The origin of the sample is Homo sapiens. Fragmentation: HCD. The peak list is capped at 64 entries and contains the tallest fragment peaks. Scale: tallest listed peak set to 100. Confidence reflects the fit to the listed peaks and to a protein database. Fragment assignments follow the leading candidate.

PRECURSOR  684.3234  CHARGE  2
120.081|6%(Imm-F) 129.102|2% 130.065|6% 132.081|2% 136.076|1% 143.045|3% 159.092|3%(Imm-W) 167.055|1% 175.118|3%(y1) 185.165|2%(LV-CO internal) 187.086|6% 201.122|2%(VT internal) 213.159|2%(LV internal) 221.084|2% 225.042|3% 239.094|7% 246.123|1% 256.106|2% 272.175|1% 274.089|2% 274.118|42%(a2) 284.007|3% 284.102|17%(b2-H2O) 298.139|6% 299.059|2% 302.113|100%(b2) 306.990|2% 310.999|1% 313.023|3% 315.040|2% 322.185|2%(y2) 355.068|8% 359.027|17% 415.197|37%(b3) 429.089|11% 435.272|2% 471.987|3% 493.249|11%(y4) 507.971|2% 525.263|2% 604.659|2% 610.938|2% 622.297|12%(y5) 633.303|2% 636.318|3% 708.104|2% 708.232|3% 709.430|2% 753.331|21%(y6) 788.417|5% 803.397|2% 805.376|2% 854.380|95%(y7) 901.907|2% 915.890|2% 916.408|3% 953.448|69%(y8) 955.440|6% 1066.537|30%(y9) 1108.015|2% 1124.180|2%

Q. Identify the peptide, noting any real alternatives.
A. DWLVTMENGFR (confidence 99%)

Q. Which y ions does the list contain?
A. y1, y2, y4, y5, y6, y7, y8 and y9.

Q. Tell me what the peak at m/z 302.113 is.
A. Ion: b2. m/z: 302.113. Corresponds to the first 2 residues (DW), charge 1+.

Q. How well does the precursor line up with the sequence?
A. m/z (calc) = 684.3243; error = -1.3 ppm.